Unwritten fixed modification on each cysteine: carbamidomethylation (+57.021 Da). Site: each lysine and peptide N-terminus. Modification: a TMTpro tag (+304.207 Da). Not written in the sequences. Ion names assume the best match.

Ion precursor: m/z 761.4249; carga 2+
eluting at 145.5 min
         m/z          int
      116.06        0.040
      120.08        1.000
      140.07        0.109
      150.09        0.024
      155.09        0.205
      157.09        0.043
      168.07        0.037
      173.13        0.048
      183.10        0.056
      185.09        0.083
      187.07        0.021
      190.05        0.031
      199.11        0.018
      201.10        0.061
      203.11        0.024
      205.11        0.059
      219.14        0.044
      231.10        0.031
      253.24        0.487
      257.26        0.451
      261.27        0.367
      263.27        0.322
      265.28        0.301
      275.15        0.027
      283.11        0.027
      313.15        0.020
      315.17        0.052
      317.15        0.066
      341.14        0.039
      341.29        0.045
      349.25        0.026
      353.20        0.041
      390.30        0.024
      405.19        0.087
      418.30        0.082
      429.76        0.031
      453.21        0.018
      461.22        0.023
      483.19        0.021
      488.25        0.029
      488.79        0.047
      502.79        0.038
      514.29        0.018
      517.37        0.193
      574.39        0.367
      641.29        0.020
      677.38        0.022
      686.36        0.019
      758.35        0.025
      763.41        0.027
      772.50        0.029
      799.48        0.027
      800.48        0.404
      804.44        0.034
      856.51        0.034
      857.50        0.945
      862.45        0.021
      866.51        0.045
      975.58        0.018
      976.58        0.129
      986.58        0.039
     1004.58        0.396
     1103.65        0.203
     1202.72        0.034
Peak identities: b1 +L 418.30, b2 +V 517.37, b3 +G 574.39, b5 +PE 800.48, b6 +G 857.50, b7 +F 1004.58, b8 +V 1103.65, b9 +V 1202.72, b7-H2O 986.58, a1 390.30, a7 976.58, internal-EG 187.07, immonium F 120.08
Best candidate: LVGPEGFVVTEA [almost certain, 99%]
Mods: only the fixed ones
Molecular formula: C64[13C]7H113N13[15N]2O21
Monoisotopic mass: 1520.8411 Da
Mass error: -3.8 ppm
Intensity explained: 50%
Order taken from the database: P4-E5, T10-A12

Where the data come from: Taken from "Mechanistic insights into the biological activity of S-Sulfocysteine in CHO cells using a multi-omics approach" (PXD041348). The sample was obtained from Cricetulus griseus. Experimental condition: run type: fraction series; strain: CHO-K1 GS; material: cells; extract: tryptic peptides, high pH reversed-phase fraction; fraction: fraction 2. The peptides come from proteins digested with trypsin. MS/MS acquired on timsTOF Pro.